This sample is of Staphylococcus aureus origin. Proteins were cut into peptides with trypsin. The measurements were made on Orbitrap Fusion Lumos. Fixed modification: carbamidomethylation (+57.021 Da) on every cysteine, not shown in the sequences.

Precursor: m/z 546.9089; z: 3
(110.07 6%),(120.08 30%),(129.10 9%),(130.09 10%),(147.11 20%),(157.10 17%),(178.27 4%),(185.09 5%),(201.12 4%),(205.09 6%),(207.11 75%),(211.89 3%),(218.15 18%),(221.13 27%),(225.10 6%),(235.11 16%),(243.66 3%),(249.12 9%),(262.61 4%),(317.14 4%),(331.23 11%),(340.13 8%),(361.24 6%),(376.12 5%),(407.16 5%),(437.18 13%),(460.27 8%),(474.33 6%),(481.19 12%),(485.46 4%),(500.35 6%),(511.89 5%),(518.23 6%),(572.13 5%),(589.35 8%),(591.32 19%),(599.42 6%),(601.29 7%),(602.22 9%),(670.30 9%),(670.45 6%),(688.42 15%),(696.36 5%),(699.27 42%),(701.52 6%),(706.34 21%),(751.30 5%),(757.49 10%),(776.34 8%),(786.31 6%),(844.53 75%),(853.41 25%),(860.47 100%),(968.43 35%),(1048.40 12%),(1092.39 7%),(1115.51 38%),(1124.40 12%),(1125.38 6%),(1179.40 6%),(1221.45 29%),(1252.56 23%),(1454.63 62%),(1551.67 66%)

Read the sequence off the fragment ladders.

Neutral precursor mass: 1637.705 Da, from m/z 546.9089 at charge 3+.

Starting from water plus a proton (19.018), the y series reads from the C-terminus:
y1 147.11: +128.09 = K
y2 218.15: +71.04 = A
y3 331.23: +113.08 = L/I
y4 460.27: +129.04 = E
y5 591.32: +131.05 = M
y6 706.34: +115.02 = D
y7 853.41: +147.07 = F
y8 968.43: +115.02 = D
y9 1115.51: +147.08 = F
y10 1252.56: +137.05 = H
y12 1454.63: +202.07 = tentatively A + M, or D + S, order unknown
y13 1551.67: +97.04 = P
Step from the final y ion to the whole peptide (MH+): 87.04 = S

b series, N-terminal residue first, counted from a proton (1.007):
b2 185.09: +184.08 = tentatively P + S, order unknown
b(n) 786.31: +601.22 = an unassigned stretch
b(n) 1048.40: +262.09 = tentatively D + F, or M + M, order unknown

These steps get as far as SP(202.07 Da)HFDFDMELAK, leaving the gaps open. Leu and Ile weigh the same, so both are written L.

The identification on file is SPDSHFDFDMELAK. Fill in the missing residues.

DS weighs 202.059, for the gap of 202.07.
Total: 1637.703 Da calculated, 1637.705 Da from the precursor.

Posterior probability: 99%
Peak assignments: 110.07 [immonium H], 120.08 [immonium F], 129.10 [y1-H2O], 130.09 [y1-NH3], 147.11 [y1], 157.10 [a2], 185.09 [b2], 201.12 [y2-NH3], 218.15 [y2], 225.10 [int SH], 262.61 [b5++], 331.23 [y3], 340.13 [int DSH], 376.12 [int DME], 437.18 [int PDSH], 460.27 [y4], 591.32 [y5], 670.30 [y11++], 699.27 [int PDSHFD], 706.34 [y6], 776.34 [y13++], 786.31 [b7], 853.41 [y7], 968.43 [y8], 1048.40 [b9], 1115.51 [y9], 1252.56 [y10], 1454.63 [y12], 1551.67 [y13]